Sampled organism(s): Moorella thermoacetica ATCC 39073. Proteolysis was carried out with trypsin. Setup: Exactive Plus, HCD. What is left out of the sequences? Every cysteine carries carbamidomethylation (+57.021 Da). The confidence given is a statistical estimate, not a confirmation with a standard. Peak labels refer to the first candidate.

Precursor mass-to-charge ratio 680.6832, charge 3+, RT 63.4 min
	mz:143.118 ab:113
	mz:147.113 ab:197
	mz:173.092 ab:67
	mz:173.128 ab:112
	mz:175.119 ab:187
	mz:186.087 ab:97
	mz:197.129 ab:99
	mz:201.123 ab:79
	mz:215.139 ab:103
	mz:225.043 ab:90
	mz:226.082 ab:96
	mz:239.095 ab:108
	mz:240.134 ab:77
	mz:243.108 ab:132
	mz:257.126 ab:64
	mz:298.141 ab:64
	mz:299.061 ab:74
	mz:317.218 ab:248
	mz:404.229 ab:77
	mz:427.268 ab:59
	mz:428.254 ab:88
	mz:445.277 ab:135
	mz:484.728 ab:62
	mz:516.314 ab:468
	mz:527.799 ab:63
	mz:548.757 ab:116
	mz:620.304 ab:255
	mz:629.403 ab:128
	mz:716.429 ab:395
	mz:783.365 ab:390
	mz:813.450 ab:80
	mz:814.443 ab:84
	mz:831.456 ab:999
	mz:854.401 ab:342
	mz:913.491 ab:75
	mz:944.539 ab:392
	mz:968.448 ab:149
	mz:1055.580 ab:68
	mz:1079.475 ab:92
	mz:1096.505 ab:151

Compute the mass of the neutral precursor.
2039.028 Da, obtained as 3 × (m/z − 1.00728).

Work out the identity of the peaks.
147.113 = y1, 317.218 = y3, 445.277 = y4, 516.314 = y5, 629.403 = y6, 716.429 = y7, 831.456 = y8, 944.539 = y9, 404.229 = b3, 620.304 = b5, 783.365 = b6, 854.401 = b7, 968.448 = b8, 484.728 = b8++, 1096.505 = b9, 548.757 = b9++, 427.268 = y4-H2O, 428.254 = y4-NH3, 813.450 = y8-H2O, 1055.580 = y10-NH3, 527.799 = y10-H2O++, 240.134 = b2-NH3, 1079.475 = b9-NH3, 173.128 = int SI-CO, 186.087 = int AN, 201.123 = int SI, 243.108 = int NQ, 257.126 = int AQG

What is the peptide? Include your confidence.
KQFTDYANQLDSIAQGLK
ID confidence: 0.99

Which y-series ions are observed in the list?
y1, y3, y4, y5, y6, y7, y8 and y9.

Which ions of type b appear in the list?
b3, b5, b6, b7, b8 and b9.